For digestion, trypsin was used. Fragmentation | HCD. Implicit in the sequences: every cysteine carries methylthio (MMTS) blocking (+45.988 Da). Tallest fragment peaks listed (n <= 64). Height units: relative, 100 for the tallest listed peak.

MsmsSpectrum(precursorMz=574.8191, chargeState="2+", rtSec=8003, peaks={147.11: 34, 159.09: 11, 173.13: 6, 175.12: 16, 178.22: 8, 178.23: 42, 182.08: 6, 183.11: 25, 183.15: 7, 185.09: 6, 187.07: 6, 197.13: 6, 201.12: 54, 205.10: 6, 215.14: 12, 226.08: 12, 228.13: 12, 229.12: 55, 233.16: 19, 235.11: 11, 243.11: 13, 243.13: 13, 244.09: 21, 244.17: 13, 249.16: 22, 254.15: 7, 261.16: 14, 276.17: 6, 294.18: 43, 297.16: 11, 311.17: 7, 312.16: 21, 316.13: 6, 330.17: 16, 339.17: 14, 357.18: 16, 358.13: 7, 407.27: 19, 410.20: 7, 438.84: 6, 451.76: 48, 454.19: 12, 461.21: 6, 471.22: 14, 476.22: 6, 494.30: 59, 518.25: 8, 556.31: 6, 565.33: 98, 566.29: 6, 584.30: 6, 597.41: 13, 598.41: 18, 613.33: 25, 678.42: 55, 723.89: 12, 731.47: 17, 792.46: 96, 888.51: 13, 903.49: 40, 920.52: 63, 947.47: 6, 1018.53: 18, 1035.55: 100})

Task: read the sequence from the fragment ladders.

The precursor is at m/z 574.8191, its charge is 2+, and its neutral mass is 1147.624 Da.

Series: y; read from: C-terminus; start: water plus a proton (19.018):
y1 147.11: +128.09 = K
y2 294.18: +147.07 = F
y3 407.27: +113.09 = L/I
y4 494.30: +87.03 = S
y5 565.33: +71.03 = A
y6 678.42: +113.09 = L/I
y7 792.46: +114.04 = N
y8 920.52: +128.06 = Q
y9 1035.55: +115.03 = D
MH+ exceeds the last y ion by 113.08, corresponding to L/I

b series, read from the N-terminus, beginning at a proton (1.007):
b2 229.12: +228.11 = maybe D + L/I, or E + V, or M + P; order not shown
b3 357.18: +128.06 = Q
b4 471.22: +114.04 = N
b5 584.30: +113.08 = L/I

The peptide that matches is LDQNLASLFK, with a calculated mass of 1147.624 Da. Note that the steps do not separate L from I.

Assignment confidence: 99%
Identified fragments: 147.11 y1 | 201.12 a2 | 228.13 internal NL | 229.12 b2 | 233.16 internal LF-CO | 243.11 internal QN | 244.09 internal DQ | 261.16 internal LF | 276.17 y2-H2O | 294.18 y2 | 339.17 b3-H2O | 357.18 b3 | 358.13 internal DQN | 407.27 y3 | 451.76 y8-H2O²⁺ | 454.19 b4-NH3 | 471.22 b4 | 494.30 y4 | 556.31 a5 | 565.33 y5 | 566.29 b5-H2O | 584.30 b5 | 678.42 y6 | 792.46 y7 | 903.49 y8-NH3 | 920.52 y8 | 1018.53 y9-NH3 | 1035.55 y9